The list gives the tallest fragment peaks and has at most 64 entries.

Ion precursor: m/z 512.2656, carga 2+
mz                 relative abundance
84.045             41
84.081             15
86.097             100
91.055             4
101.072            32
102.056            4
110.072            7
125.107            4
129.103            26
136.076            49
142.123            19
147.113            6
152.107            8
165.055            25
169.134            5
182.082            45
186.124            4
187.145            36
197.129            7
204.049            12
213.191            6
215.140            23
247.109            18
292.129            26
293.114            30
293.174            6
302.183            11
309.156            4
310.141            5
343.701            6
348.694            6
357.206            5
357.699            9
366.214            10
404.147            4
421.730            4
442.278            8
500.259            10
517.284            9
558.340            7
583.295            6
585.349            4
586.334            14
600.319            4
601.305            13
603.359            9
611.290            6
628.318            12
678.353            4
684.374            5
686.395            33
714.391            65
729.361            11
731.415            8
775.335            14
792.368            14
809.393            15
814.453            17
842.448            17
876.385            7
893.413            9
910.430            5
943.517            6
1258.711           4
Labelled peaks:
86.097 → L/I immonium
714.391 → b7
136.076 → Y immonium
182.082 → y1
84.045 → Q-NH3 immonium
187.145 → a2
686.395 → a7
101.072 → Q immonium
293.114 → y2-NH3
292.129 → y2-H2O
215.140 → b2
814.453 → a8
842.448 → b8
809.393 → y7
792.368 → y7-NH3
586.334 → b6
893.413 → y8-NH3
357.699 → b7²⁺
442.278 → b4
197.129 → b2-H2O
558.340 → a6
348.694 → b7-H2O²⁺
310.141 → y2
421.730 → b8²⁺
Sequences that fit:
- LTARGSQQY - secure, 99%
Chemical formula: C43H70N14O15 | Theoretical neutral mass: 1022.5145 Da | Precursor error: +2.1 ppm | Explained intensity: 64% | Backbone bonds with an ion: 5 of 8 | Protein match: Tubulin beta-3 chain (TUBB3, Q13509) | Position in protein: 273-281 | Protein's organism: Homo sapiens | Precursor neutral mass: 1022.517 Da

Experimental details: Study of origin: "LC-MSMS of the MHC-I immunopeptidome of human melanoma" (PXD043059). The sample was obtained from Homo sapiens. Sample conditions: extract: MHC class I immunoprecipitated peptides. A protease was not used on the sample before the peptides were measured. Instrument for these spectra: orbitrap.